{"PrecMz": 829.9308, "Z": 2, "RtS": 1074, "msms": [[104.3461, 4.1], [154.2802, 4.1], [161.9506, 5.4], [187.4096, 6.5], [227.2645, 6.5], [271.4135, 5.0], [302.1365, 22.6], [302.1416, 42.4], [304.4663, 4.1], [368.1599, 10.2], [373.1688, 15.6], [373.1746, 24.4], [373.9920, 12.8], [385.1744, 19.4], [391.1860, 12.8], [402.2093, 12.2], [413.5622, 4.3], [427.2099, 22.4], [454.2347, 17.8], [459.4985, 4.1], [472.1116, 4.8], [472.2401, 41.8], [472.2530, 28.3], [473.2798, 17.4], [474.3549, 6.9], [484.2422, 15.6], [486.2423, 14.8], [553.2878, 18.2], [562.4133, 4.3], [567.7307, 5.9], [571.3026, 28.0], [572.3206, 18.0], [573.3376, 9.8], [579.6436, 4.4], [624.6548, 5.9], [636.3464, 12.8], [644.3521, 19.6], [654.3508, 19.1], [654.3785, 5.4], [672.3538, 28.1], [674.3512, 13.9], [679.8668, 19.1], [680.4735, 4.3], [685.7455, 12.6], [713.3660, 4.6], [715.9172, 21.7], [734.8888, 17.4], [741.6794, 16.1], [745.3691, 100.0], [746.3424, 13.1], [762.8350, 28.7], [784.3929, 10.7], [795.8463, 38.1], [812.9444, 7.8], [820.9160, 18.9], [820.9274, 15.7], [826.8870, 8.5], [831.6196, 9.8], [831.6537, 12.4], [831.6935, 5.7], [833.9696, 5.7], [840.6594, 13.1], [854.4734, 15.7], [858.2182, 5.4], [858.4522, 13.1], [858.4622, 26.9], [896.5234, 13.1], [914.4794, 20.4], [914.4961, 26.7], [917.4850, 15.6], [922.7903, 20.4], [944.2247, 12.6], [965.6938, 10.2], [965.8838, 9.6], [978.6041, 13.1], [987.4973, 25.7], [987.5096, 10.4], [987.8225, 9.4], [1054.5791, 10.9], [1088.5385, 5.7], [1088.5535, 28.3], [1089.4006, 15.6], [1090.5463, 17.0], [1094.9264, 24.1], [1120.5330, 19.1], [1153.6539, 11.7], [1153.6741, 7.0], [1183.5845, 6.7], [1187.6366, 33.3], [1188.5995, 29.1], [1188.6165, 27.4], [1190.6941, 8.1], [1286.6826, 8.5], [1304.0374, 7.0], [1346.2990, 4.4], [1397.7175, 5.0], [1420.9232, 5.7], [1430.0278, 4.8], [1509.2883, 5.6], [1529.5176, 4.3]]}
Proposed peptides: {"TAEAVVTEIPKEEKD": "confident"}
Modified residues: none; Calculated mass: 1657.8410 Da; Precursor mass error: +3.6 ppm; Matched intensity: 34%; Bond coverage: 9 of 14; Protein: 60 kDa heat shock protein, mitochondrial (Hspd1, P63038); Position in protein: 541-555; Organism: Mus musculus; Precursor neutral mass: 1657.847 Da
Fragment ions: b3 302.14 | y3-H2O 373.17 | b4 373.17 | y3 391.19 | b5-H2O 454.23 | b5 472.24 | int(PKEE) 484.24 | b6-H2O 553.29 | b6 571.30 | b7-H2O 654.35 | b7 672.35 | y13-H2O²⁺ 734.89 | y6 745.37 | prec-H2O²⁺ 820.93 | y7 858.45 | b9 914.48 | y8 987.50 | y9 1088.55 | y10 1187.64 | y11 1286.68 | b13 1397.72

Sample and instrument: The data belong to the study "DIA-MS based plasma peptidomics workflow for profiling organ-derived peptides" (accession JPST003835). Source species: Mus musculus. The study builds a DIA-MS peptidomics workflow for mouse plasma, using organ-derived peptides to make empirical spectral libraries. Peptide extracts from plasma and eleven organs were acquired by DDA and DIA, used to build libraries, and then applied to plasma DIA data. Recorded for this sample: material: liver; extract: endogenous peptide extract. Prep note: protease digestion skipped. The instrument used was timsTOF HT.